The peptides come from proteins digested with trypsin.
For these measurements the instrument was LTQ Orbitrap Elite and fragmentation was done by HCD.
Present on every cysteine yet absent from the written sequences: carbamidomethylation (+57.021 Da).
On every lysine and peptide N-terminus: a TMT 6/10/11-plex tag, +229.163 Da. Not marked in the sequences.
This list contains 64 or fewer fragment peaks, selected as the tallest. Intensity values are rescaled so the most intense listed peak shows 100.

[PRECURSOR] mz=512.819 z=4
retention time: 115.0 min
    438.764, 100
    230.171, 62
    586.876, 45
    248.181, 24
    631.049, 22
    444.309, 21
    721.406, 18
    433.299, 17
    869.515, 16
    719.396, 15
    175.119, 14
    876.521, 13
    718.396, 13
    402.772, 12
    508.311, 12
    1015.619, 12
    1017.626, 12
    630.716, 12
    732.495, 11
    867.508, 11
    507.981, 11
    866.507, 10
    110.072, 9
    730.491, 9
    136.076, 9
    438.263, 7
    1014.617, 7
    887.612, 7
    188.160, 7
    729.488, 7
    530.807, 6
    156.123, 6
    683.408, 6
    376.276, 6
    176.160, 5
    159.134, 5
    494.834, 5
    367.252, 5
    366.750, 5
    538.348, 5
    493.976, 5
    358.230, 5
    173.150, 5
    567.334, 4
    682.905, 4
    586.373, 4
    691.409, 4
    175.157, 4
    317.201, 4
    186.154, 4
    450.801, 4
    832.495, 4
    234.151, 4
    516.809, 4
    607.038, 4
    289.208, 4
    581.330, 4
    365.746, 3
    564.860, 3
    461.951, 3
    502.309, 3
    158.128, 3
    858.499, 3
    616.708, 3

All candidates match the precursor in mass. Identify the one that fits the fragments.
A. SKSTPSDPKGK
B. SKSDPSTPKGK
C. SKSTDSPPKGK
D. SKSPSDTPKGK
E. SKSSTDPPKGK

B. b and y ions matched to peaks: 6 for A, 12 for B, 6 for C, 8 for D and 6 for E.

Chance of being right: 99%
What each peak is:
376.276	y1
433.299	y2
887.612	y4
444.309	y4^2+
494.834	y5^2+
538.348	y6^2+
586.876	y7^2+
317.201	b1
876.521	b4
438.764	b4^2+
530.807	b6^2+
581.330	b7^2+
289.208	a1
230.171	intact tag